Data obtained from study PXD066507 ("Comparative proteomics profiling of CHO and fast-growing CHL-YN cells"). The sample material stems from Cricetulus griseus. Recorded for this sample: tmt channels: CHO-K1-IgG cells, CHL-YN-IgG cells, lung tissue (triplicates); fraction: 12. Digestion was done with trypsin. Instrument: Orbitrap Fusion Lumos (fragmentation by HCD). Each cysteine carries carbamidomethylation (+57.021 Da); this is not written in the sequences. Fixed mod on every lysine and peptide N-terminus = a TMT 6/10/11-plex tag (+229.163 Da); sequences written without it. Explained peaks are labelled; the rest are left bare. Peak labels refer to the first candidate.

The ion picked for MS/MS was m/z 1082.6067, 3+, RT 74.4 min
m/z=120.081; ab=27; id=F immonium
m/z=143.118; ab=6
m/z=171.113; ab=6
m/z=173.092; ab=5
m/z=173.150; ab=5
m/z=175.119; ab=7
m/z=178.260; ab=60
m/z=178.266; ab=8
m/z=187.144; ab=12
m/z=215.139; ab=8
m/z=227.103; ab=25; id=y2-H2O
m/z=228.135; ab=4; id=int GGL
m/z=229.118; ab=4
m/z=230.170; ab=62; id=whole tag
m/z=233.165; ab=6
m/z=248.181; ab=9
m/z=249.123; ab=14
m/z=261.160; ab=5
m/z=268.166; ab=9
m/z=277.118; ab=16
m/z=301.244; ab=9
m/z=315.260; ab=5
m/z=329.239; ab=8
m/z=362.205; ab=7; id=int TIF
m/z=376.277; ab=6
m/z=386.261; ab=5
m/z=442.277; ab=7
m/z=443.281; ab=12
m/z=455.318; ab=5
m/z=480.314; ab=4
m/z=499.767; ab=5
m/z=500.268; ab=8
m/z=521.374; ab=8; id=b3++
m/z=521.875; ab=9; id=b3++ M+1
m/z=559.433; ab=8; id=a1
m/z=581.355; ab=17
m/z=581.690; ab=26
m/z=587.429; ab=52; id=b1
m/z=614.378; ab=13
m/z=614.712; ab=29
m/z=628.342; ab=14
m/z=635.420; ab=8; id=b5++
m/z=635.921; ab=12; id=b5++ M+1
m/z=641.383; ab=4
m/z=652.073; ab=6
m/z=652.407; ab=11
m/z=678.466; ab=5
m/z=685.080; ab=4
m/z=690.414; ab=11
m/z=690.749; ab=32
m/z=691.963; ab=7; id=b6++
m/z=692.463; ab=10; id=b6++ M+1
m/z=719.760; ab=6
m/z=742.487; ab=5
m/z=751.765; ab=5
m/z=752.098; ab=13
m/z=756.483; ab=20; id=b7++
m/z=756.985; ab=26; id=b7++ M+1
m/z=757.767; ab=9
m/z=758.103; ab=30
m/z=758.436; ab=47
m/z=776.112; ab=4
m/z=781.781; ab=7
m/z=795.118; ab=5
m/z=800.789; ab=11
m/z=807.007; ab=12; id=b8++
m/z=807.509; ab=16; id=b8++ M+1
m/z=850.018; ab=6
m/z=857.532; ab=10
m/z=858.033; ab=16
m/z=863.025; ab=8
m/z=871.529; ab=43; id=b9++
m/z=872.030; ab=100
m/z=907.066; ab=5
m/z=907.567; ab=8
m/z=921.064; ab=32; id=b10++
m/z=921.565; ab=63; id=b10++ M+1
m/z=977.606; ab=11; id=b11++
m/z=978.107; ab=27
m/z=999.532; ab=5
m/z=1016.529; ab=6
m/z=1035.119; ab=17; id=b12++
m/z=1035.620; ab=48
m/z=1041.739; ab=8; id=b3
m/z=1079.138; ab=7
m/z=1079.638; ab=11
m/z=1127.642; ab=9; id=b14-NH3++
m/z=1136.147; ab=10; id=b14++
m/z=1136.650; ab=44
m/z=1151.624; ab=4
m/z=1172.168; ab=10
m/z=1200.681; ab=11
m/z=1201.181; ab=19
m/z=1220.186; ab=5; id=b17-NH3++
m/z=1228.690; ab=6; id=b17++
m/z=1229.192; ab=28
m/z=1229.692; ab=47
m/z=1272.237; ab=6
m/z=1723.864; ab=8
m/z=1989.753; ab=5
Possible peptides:
  KPKPMLETEVLDSDAGGLATIFEP (99%)
Elemental formula: C138[13C]12H244N29[15N]3O44S
Calculated monoisotopic mass: 3244.7874 Da
Mass error: +3.4 ppm
Intensity explained: 34%
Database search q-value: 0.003
Observed mass: 3244.798 Da
Order taken from the database: P2-K3, P4-M5, S13-D14, A15-G17, L18-P24